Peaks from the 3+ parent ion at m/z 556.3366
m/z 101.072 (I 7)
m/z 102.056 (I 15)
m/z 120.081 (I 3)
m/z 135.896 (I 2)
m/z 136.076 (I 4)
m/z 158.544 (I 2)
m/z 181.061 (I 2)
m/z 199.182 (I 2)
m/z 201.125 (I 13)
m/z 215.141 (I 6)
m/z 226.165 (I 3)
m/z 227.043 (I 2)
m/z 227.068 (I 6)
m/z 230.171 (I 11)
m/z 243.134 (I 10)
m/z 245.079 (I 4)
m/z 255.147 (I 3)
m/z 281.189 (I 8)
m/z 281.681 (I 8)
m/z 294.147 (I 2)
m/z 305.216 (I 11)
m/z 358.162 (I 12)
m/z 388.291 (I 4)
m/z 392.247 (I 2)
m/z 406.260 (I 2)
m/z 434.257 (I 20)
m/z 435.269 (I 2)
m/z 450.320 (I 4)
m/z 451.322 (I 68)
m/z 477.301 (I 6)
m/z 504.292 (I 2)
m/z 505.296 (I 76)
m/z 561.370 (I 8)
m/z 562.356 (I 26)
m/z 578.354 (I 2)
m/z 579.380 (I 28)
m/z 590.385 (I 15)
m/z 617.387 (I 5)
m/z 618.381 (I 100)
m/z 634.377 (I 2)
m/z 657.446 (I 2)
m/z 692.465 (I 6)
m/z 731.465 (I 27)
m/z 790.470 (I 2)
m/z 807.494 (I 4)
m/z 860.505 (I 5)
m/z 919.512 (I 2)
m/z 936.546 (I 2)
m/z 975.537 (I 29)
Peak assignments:
* 451.322 = y(1)
* 226.165 = y(1)++
* 579.380 = y(2)
* 692.465 = y(3)
* 807.494 = y(4)
* 434.257 = b(1)
* 505.296 = b(2)
* 618.381 = b(3)
* 731.465 = b(4)
* 860.505 = b(5)
* 975.537 = b(6)
* 561.370 = y(2)-H2O
* 562.356 = y(2)-NH3
* 281.681 = y(2)-NH3++
* 790.470 = y(4)-NH3
* 919.512 = y(5)-NH3
* 406.260 = a(1)
* 477.301 = a(2)
* 590.385 = a(3)
* 215.141 = int(LE-CO)
* 227.068 = int(ED-H2O)
* 243.134 = int(LE)
* 245.079 = int(ED)
* 358.162 = int(LED)
* 101.072 = Q immonium
* 102.056 = E immonium
* 305.216 = intact tag
Rank 1: (tmtpro)-EAILEDLQK(tmtpro) (prob. 99%)
Explained intensity: 87% | Cleavages seen: 8 of 8 | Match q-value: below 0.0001 | Order taken from the database: none

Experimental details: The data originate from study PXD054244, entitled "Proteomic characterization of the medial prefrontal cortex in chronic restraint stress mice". The sample analysed here came from Mus musculus. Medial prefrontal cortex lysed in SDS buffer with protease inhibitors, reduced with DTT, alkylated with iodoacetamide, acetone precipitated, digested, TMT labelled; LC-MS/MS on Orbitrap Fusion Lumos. Experimental condition: material: medial prefrontal cortex. The proteins had been digested by trypsin. The instrument used was Orbitrap Fusion Lumos.